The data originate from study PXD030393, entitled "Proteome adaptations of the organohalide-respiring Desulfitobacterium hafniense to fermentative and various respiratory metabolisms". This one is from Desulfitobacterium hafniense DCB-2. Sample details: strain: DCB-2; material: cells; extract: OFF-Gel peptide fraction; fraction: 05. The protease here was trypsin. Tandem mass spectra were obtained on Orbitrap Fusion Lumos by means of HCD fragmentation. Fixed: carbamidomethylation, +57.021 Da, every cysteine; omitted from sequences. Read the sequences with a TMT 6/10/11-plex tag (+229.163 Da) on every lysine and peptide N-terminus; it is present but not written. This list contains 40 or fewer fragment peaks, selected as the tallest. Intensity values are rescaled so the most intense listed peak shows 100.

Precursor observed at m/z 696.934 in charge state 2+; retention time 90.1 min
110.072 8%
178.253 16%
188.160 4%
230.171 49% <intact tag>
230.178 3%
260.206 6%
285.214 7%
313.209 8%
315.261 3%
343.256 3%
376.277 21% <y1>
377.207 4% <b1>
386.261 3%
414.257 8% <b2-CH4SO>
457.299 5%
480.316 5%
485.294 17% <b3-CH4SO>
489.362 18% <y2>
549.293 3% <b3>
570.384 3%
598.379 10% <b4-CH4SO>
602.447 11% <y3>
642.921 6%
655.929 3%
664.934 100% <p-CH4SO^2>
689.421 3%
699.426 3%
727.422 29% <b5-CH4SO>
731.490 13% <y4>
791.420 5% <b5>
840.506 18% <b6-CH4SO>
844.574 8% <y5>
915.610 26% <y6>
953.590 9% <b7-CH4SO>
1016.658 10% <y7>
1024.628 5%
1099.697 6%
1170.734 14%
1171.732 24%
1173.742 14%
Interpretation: M[+15.9949]TAIEILK
How sure: 99%
PTMs: oxidation on M1 | Elemental formula: C57[13C]8H115N11[15N]2O17S | Share of listed intensity explained: 71% | Bond coverage: 7 of 7 | From protein: Ferric uptake regulator, Fur family (Dhaf_4078, B8FT71) | Residues: 1-8 | Precursor neutral mass: 1391.853 Da